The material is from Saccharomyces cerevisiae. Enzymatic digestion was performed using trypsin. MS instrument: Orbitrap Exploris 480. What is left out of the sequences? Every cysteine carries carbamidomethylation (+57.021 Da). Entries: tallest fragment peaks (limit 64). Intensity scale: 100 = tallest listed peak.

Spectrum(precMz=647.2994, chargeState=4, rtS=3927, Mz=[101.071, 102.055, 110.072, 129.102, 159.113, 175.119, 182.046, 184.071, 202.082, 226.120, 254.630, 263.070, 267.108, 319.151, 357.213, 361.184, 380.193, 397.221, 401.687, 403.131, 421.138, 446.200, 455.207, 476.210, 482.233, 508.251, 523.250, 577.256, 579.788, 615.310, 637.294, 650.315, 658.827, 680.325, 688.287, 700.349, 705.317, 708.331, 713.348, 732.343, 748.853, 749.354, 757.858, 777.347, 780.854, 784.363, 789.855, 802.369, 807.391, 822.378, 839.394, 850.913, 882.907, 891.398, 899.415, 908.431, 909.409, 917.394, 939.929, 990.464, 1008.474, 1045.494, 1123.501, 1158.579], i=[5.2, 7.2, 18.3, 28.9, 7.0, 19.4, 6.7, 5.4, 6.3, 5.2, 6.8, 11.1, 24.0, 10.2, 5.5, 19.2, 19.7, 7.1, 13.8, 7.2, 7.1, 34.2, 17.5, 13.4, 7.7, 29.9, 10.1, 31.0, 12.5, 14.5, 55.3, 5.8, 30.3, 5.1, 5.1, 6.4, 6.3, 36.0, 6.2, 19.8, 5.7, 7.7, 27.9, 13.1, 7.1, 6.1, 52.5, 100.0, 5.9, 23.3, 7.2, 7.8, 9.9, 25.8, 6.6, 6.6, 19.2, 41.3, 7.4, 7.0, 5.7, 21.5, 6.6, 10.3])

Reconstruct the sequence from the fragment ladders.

Precursor m/z 647.2994, charge 4+, neutral mass 2585.168 Da.

Stepping through the y ions from the C-terminus, beginning from water plus a proton (19.018):
y1 175.119: +156.101 = R
y 361.184: +186.065 = a gap that fits W, or A + D, or E + G (order open)
y 476.210: +115.026 = D
y 577.256: +101.046 = T
y 705.317: +128.061 = Q
y 802.369: +97.052 = P
y 917.394: +115.025 = D
y 1045.494: +128.100 = K
y 1158.579: +113.085 = L/I
From: last y ion; to: whole peptide (MH+); difference: 1427.60 = unidentified residues

b ladder, read from the N-terminal end, beginning with a proton (1.007):
b2 267.108: +266.101 = a gap that fits E + H (order open)
b3 380.193: +113.085 = L/I
b4 508.251: +128.058 = Q
b5 637.294: +129.043 = E
b6 708.331: +71.037 = A
b7 822.378: +114.047 = N
b8 909.409: +87.031 = S
b9 1008.474: +99.065 = V
b10 1123.501: +115.027 = D

The complement of y 1158.579 lies 305.10 from b 1123.501: unidentified residues

Putting the steps together: {266.101}LQEANSVD{305.10}LKDPQTD{186.065}R. This is not a full sequence. Mass does not tell L from I, so L stands for either.

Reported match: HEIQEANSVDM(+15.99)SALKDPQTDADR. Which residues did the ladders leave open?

The gap of 266.101 is HE, calculated 266.102.
The gap of 305.10 is M(+15.99)SA, calculated 305.105.
The gap of 186.065 is AD, calculated 186.064.
Total: 2585.166 Da calculated, 2585.168 Da from the precursor.

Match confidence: 0.99
Fragment annotation:
* 802.37 = y7
* 637.29 = b5
* 789.86 = y14²⁺
* 917.39 = y8
* 708.33 = b6
* 446.20 = b8-H2O²⁺
* 577.26 = y5
* 658.83 = y12²⁺
* 508.25 = b4
* 757.86 = y14-CH4SO²⁺
* 891.40 = b8-H2O
* 267.11 = b2
* 822.38 = b7
* 1045.49 = y9
* 732.34 = y13²⁺
* 380.19 = b3
* 175.12 = y1
* 361.18 = y3
* 909.41 = b8
* 110.07 = imm H
* 455.21 = b8²⁺
* 615.31 = y11²⁺
* 401.69 = y7²⁺
* 476.21 = y4
* 579.79 = y10²⁺
* 263.07 = int. DM(+15.99)
* 1158.58 = y10
* 319.15 = b5²⁺
* 523.25 = y9²⁺
* 882.91 = y16²⁺
* 850.91 = y16-CH4SO²⁺
* 939.93 = y17²⁺
* 102.06 = imm E
* 839.39 = y15²⁺
* 421.14 = int. DM(+15.99)SA
* 780.85 = y14-H2O²⁺
* 990.46 = b9-H2O
* 254.63 = b4²⁺
* 1123.50 = b10
* 700.35 = y13-CH4SO²⁺
* 202.08 = int. NS
* 705.32 = y6
* 784.36 = y7-H2O
* 807.39 = y15-CH4SO²⁺
* 650.32 = y12-NH3²⁺
* 1008.47 = b9
* 357.21 = int. LKD
* 184.07 = int. NS-H2O
* 101.07 = imm Q
* 226.12 = int. PQ
* 688.29 = y6-NH3